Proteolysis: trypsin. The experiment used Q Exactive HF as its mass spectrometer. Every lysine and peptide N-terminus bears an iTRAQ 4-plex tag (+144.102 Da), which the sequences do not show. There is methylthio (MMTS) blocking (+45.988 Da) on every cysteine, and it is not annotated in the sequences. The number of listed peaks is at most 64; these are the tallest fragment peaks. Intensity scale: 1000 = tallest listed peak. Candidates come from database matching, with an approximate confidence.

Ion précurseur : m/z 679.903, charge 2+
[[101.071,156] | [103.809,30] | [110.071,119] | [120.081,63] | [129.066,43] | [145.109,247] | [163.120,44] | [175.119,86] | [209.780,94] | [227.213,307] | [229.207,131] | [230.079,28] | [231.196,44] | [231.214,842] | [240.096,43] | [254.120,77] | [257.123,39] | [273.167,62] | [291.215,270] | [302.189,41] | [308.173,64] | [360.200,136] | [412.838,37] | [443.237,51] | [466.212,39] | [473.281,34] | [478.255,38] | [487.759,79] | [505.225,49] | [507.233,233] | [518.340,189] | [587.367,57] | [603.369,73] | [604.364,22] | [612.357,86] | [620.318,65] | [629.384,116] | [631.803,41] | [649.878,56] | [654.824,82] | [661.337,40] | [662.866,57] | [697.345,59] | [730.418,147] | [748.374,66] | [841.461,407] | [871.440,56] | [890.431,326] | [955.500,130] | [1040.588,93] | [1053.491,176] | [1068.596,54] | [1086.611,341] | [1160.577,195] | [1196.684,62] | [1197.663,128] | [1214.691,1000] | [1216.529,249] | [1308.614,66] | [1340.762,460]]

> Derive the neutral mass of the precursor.
(m/z − 1.00728) × 2 = 1357.791 Da.

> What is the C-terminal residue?
Lysine, written K.

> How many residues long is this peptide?
Residues: 9.

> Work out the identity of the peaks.
imm(Q) (101.07) | intact tag (145.11) | b1 (273.17) | y1 (291.22) | b2 (360.20) | b3 (473.28) | b7 2+ (478.26) | y3 (518.34) | b4-NH3 (612.36) | b4 (629.38) | y5 (730.42) | b6 (841.46) | b7 (955.50) | a8 (1040.59) | b8 (1068.60)

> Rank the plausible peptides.
QSLRPDNIK
Estimated confidence: 0.99

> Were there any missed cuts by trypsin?
The peptide contains none.

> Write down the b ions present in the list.
b1, b2, b3, b4, b6, b7 and b8.

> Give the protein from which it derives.
Eukaryotic initiation factor 4A (P41378, Triticum aestivum), residues 177 to 185; number of other genes with the same peptide: 10.

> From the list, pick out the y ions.
y1, y3 and y5.